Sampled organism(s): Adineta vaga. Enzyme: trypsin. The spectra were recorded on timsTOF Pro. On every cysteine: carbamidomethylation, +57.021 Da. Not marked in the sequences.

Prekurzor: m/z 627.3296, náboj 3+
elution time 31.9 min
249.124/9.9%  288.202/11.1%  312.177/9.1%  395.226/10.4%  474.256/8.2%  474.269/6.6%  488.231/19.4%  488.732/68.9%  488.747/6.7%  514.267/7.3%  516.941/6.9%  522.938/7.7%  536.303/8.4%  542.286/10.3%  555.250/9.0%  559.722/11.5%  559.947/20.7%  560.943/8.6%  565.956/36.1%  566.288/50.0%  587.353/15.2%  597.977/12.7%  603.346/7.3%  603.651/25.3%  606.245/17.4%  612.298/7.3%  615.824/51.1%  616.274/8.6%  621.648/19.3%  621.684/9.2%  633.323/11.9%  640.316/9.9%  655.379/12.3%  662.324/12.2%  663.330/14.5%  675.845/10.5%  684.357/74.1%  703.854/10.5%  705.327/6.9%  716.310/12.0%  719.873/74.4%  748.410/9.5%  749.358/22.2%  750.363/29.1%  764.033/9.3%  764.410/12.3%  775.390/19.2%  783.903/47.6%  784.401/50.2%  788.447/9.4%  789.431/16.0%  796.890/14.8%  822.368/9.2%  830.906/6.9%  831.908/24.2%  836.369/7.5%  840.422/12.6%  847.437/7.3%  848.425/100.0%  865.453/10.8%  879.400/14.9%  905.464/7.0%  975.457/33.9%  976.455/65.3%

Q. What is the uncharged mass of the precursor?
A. By the relation M = (m/z − 1.00728) × 3, M is 1878.967 Da.

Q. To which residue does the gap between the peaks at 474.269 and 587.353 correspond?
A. The gap amounts to 113.084; the matching residue is leucine or isoleucine (L/I) at residue mass 113.084.

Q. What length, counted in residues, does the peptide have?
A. The peptide is 17 residues long.

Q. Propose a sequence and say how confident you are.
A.
#1 ALEQAHGDRESVIGELR - 99%

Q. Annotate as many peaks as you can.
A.
m/z 288.202: y2
m/z 474.269: y4
m/z 587.353: y5
m/z 615.824: y11(2+)
m/z 684.357: y12(2+)
m/z 719.873: y13(2+)
m/z 783.903: y14(2+)
m/z 522.938: y14(3+)
m/z 848.425: y15(2+)
m/z 603.651: y16(3+)
m/z 822.368: b8
m/z 703.854: b13(2+)
m/z 796.890: b15(2+)
m/z 675.845: y12-17(2+)
m/z 775.390: y14-17(2+)
m/z 621.648: prec-17(3+)
m/z 784.401: y14(2+) iso1